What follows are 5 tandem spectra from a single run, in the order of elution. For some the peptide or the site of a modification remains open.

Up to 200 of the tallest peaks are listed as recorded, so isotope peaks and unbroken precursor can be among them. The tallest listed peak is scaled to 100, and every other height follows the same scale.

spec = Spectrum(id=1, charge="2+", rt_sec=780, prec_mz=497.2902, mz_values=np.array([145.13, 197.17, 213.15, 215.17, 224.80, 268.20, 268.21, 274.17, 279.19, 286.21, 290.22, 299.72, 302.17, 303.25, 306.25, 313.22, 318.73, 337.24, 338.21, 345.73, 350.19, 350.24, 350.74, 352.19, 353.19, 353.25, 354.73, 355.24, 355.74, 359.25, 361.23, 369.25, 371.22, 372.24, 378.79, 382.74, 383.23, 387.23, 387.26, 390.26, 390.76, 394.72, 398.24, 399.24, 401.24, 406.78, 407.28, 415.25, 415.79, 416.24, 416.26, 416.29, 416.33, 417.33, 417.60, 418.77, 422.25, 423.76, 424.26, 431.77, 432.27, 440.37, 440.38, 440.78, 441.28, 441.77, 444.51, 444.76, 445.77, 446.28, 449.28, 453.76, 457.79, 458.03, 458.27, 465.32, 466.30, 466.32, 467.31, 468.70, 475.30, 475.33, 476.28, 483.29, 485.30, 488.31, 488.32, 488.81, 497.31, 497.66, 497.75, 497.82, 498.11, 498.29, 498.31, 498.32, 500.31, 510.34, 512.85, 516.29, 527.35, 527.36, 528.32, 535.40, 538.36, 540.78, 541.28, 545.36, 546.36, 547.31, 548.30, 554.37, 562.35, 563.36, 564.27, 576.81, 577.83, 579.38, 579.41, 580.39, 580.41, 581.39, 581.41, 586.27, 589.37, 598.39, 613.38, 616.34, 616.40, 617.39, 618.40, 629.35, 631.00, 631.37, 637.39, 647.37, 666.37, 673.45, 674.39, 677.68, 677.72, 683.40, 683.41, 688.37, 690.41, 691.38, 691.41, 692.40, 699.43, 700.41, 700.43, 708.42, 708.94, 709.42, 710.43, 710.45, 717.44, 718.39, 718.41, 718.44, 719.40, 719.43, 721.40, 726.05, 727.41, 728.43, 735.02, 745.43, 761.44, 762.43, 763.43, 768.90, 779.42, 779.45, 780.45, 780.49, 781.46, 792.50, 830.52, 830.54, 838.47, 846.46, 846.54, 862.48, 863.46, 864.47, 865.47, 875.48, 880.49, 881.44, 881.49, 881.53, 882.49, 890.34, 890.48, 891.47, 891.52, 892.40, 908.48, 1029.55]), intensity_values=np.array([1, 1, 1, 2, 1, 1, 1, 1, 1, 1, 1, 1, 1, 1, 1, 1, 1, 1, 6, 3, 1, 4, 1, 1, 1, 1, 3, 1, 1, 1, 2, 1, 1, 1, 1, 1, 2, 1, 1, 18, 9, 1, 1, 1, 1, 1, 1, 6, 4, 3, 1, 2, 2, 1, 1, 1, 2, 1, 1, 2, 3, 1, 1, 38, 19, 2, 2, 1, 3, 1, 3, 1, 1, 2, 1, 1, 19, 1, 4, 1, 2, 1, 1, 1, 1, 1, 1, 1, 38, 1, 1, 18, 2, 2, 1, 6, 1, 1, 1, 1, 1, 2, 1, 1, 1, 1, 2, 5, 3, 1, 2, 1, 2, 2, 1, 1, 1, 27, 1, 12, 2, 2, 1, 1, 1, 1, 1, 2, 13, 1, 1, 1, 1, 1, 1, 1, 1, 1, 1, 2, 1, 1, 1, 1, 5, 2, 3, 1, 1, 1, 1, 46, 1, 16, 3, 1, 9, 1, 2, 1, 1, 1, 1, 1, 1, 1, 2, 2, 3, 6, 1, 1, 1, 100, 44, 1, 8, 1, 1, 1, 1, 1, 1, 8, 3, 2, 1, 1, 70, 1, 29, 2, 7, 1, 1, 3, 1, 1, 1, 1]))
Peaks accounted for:
m/z 338.21: y2 +RY
m/z 466.30: y3 +K
m/z 579.38: y4 +I
m/z 708.42: y5 +E
m/z 354.73: y5++
m/z 779.45: y6 +A
m/z 390.26: y6++
m/z 880.49: y7 +T
m/z 440.78: y7++
m/z 215.17: b2 +IT
m/z 415.25: b4 +AE
m/z 449.28: y3-NH3
m/z 690.41: y5-H2O
m/z 761.44: y6-H2O
m/z 762.43: y6-NH3
m/z 862.48: y7-H2O
m/z 691.38: y5-H2O isotope
m/z 763.43: y6-NH3 isotope
m/z 780.45: y6 isotope
m/z 881.44: y7 isotope
Hits:
1. ITAEIKRY | 98%

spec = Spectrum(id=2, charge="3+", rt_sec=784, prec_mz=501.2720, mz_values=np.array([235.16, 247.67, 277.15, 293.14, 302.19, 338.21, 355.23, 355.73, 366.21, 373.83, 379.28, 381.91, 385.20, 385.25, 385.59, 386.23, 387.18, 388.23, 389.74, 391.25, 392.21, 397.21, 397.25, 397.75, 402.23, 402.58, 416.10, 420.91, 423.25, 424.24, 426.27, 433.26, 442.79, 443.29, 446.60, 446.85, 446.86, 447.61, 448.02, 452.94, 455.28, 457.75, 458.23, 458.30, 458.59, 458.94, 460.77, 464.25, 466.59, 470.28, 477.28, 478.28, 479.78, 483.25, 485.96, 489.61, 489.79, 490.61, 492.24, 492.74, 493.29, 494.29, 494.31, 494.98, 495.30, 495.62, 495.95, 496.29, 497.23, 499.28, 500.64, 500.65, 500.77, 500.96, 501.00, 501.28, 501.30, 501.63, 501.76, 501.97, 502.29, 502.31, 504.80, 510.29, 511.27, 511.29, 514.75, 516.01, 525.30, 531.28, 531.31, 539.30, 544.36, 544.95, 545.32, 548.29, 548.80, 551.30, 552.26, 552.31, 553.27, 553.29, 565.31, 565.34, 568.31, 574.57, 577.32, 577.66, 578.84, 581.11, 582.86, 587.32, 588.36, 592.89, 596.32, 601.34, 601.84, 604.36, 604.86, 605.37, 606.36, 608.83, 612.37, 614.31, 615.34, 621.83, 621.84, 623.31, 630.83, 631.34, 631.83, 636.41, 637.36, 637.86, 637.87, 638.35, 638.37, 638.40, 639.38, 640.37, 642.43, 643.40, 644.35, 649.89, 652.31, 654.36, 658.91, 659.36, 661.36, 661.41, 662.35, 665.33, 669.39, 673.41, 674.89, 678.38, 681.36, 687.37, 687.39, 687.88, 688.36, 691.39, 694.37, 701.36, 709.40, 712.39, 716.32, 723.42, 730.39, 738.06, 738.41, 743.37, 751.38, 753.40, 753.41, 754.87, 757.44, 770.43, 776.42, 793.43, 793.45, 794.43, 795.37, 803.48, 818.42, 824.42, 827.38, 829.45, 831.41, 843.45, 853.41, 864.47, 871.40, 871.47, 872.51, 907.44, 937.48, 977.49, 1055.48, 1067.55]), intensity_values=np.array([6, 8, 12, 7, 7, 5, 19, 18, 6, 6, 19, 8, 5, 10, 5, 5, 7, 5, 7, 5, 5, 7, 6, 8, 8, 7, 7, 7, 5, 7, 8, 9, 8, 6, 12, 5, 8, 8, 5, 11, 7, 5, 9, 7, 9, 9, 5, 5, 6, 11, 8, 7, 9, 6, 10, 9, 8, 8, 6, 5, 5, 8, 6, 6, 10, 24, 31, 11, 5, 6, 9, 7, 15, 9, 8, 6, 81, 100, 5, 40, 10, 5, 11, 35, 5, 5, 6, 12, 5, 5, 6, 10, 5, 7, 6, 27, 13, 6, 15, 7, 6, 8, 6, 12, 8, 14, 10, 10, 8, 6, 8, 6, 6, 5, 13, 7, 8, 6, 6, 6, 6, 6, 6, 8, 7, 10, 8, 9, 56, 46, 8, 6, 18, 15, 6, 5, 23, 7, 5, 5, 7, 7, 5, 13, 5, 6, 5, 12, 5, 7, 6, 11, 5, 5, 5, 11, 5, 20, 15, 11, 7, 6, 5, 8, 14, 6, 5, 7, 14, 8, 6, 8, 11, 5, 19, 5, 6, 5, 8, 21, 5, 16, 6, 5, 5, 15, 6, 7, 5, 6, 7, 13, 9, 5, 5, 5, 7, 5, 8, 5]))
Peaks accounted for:
m/z 423.25: y3 +KEF
m/z 510.29: y4 +S
m/z 638.37: y5 +K
m/z 709.40: y6 +A
m/z 355.23: y6++
m/z 824.42: y7 +D
m/z 937.48: y8 +L
m/z 630.83: y11++ +HDA
m/z 687.37: y12++ +L
m/z 379.28: b3 +KLH
m/z 494.29: b4 +D
m/z 565.34: b5 +A
m/z 678.38: b6 +L
m/z 793.43: b7 +D
m/z 864.47: b8 +A
m/z 548.29: b5-NH3
m/z 495.62: prec-H2O+++
m/z 511.27: y4 isotope
Hits:
1. KLHDALDAKSKEF | 90%

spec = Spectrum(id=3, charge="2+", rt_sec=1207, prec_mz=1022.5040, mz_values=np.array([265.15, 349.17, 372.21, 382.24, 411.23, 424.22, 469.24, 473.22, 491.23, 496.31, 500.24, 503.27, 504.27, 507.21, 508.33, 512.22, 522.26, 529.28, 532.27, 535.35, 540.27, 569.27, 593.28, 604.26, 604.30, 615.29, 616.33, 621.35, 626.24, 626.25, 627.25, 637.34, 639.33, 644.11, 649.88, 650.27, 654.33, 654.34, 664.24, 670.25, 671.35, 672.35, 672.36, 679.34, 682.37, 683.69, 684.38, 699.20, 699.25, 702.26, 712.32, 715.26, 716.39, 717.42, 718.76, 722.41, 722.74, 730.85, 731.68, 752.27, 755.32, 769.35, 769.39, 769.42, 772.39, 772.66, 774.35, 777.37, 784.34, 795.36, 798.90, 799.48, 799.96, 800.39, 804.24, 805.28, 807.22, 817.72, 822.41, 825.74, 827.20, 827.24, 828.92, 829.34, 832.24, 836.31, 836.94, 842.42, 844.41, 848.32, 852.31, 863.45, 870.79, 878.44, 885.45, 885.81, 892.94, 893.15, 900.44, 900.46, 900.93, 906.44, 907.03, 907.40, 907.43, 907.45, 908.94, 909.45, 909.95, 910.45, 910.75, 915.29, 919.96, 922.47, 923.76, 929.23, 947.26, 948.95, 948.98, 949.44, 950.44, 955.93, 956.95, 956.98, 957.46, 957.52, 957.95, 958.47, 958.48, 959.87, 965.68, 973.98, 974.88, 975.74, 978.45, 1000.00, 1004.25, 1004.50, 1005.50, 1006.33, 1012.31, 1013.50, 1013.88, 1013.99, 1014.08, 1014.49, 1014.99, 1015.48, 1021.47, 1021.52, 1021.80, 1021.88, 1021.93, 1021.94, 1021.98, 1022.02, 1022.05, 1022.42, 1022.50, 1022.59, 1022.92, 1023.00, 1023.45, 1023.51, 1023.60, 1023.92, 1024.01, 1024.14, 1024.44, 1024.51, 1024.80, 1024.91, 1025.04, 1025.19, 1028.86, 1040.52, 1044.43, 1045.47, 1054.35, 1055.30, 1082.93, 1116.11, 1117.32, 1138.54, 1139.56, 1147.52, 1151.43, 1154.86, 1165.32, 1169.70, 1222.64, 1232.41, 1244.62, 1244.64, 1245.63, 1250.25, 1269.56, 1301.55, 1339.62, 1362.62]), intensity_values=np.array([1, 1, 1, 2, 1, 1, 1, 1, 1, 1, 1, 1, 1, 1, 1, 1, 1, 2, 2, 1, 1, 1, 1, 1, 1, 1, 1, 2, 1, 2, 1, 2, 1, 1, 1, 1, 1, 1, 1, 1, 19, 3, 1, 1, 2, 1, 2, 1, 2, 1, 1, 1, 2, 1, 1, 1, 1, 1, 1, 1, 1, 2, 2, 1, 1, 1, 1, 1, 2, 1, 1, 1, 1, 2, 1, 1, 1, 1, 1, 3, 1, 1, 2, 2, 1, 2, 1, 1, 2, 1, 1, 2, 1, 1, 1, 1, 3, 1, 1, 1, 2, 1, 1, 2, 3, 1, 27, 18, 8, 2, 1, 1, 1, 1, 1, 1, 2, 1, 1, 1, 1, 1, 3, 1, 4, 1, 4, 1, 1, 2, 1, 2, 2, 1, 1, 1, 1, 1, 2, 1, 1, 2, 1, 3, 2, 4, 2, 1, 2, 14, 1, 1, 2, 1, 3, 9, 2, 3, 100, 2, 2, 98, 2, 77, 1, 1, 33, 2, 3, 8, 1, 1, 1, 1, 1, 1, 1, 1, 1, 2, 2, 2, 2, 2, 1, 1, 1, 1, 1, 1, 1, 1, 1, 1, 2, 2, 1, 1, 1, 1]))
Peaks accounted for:
m/z 503.27: y4
m/z 671.35: y6 +PA
m/z 800.39: y7 +E
m/z 1138.54: y10 +PQI
m/z 1362.62: y12 +SH
m/z 908.94: y16++
m/z 682.37: b6
m/z 769.35: b7 +S
m/z 906.44: b8 +H
m/z 1244.62: b11 +PQI
m/z 956.95: b17++
m/z 1024.51: y9-NH3
m/z 1014.49: prec-NH3++
m/z 672.35: y6 isotope
m/z 1139.56: y10 isotope
Hits:
1. VQPTQQSHPQIEPANQEL | 70%

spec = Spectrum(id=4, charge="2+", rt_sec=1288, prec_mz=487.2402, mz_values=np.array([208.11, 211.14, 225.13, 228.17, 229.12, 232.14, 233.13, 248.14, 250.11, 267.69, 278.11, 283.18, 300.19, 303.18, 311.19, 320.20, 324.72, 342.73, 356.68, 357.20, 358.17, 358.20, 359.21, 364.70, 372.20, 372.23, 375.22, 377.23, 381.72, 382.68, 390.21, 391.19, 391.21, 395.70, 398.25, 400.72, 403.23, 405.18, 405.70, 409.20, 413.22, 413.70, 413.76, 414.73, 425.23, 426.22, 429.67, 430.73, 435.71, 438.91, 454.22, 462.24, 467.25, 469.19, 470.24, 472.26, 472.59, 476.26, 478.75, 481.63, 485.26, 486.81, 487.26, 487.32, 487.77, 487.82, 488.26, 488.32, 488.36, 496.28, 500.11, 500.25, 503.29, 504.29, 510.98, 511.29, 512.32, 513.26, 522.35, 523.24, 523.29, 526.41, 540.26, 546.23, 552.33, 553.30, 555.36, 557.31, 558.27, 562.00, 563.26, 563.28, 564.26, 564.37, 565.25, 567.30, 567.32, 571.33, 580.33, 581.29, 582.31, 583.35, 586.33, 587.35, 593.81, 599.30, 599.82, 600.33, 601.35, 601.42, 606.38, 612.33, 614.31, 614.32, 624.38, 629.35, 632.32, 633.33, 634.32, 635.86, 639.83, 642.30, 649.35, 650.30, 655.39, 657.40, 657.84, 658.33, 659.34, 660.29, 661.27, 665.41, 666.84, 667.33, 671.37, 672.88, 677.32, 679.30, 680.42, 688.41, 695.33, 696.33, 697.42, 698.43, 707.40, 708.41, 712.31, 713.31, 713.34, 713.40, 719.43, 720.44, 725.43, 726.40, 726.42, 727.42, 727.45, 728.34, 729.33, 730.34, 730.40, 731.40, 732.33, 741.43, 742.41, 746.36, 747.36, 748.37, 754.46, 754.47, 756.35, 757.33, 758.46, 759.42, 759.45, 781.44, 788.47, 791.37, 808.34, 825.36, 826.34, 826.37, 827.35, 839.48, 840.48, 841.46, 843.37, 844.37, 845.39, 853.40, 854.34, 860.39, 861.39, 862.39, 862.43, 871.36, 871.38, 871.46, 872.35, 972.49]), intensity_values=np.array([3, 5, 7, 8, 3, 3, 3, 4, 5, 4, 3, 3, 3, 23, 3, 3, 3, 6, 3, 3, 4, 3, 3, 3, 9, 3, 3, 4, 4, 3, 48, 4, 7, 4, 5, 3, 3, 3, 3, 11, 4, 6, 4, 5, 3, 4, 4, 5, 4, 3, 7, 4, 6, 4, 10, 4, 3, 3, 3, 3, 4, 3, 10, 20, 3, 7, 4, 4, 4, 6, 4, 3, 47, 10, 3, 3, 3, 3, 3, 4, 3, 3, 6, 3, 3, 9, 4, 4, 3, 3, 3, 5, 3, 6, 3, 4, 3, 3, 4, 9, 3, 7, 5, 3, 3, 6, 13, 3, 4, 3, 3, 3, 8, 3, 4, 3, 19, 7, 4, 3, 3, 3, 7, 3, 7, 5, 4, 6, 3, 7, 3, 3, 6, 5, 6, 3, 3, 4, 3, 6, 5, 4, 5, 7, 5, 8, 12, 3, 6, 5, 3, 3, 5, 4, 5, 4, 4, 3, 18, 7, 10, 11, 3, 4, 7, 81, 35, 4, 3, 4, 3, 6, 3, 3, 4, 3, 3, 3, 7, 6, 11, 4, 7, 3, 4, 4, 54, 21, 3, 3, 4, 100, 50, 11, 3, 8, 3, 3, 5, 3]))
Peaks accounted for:
m/z 303.18: y2 +HF
m/z 390.21: y3 +S
m/z 503.29: y4 +L
m/z 632.32: y5 +E
m/z 746.36: y6 +N
m/z 860.39: y7 +N
m/z 228.17: b2 +IN
m/z 671.37: b6
m/z 372.20: y3-H2O
m/z 729.33: y6-NH3
m/z 843.37: y7-NH3
m/z 211.14: b2-NH3
m/z 391.19: y3 isotope
m/z 504.29: y4 isotope
m/z 633.33: y5 isotope
m/z 730.34: y6-NH3 isotope
m/z 747.36: y6 isotope
m/z 844.37: y7-NH3 isotope
m/z 861.39: y7 isotope
Hits:
1. INNELSHF | 99%

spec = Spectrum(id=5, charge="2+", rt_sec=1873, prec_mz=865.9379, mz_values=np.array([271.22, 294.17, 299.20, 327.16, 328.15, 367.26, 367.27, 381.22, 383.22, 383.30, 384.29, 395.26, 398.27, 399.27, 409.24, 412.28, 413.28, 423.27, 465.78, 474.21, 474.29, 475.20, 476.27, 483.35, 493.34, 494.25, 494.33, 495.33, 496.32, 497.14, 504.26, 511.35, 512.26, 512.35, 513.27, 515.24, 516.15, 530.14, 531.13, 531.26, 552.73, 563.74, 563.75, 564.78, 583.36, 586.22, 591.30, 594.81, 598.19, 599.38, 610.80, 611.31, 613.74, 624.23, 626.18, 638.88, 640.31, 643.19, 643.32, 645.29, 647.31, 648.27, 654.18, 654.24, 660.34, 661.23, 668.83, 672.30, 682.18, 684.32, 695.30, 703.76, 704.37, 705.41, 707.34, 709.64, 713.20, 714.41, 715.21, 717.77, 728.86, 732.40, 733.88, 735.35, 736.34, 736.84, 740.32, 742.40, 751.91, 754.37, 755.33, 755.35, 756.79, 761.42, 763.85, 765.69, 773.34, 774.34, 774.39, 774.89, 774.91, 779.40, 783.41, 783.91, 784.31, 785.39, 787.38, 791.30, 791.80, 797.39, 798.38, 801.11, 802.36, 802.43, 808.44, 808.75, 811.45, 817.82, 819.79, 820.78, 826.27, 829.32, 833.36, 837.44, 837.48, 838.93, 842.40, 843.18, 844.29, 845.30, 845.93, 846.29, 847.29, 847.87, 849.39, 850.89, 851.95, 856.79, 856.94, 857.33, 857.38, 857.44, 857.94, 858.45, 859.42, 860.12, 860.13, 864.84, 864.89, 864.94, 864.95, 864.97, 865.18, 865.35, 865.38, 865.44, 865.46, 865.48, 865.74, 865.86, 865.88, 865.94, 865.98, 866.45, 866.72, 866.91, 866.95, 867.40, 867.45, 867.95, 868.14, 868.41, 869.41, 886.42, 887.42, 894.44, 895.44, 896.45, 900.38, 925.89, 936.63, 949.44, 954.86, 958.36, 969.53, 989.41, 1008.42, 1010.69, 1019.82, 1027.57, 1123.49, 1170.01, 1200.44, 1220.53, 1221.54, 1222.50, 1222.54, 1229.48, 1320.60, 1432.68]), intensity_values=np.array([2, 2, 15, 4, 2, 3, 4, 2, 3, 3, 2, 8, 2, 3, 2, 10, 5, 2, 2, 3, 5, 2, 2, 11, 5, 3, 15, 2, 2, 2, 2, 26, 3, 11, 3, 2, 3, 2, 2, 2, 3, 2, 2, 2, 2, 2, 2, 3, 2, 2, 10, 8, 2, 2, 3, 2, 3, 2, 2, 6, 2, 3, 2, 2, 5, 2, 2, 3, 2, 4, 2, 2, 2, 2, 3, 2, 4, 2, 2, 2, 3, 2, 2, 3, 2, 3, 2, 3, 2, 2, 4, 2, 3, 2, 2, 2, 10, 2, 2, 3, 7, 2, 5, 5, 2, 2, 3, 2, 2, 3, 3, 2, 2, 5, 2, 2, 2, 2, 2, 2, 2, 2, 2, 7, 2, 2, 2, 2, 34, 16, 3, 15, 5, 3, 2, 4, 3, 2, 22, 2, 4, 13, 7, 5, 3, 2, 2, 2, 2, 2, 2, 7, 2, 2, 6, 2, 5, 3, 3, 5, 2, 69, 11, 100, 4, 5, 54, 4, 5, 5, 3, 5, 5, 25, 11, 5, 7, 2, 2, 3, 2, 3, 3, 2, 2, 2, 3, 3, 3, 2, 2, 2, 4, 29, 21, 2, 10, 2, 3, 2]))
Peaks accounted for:
m/z 294.17: y3 +GAF
m/z 797.39: y7
m/z 894.44: y8 +P
m/z 1008.42: y9 +N
m/z 1123.49: y10 +D
m/z 1220.53: y11 +P
m/z 610.80: y11++
m/z 660.34: y12++ +V
m/z 1432.68: y13 +I
m/z 299.20: b3 +QGL
m/z 412.28: b4 +I
m/z 511.35: b5 +V
m/z 837.44: b8 +PDN
m/z 395.26: b4-NH3
m/z 493.34: b5-H2O
m/z 494.33: b5-NH3
m/z 591.30: b6-NH3
m/z 705.41: b7-H2O
m/z 271.22: a3
m/z 483.35: a5
m/z 856.94: prec-H2O++
m/z 495.33: b5-NH3 isotope
m/z 512.26: b5 isotope
m/z 1221.54: y11 isotope
Hits:
1. QGLIVPDNPPYDKGAF | 99%

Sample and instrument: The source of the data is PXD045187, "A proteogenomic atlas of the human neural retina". Sample origin: Homo sapiens. The sample: material: neural retina; clinical group: healthy (no visual impairment). Enzyme: chymotrypsin. Acquisition instrument: timsTOF Pro 2. Fragment masses are of low resolution, good to about 0.5 m/z.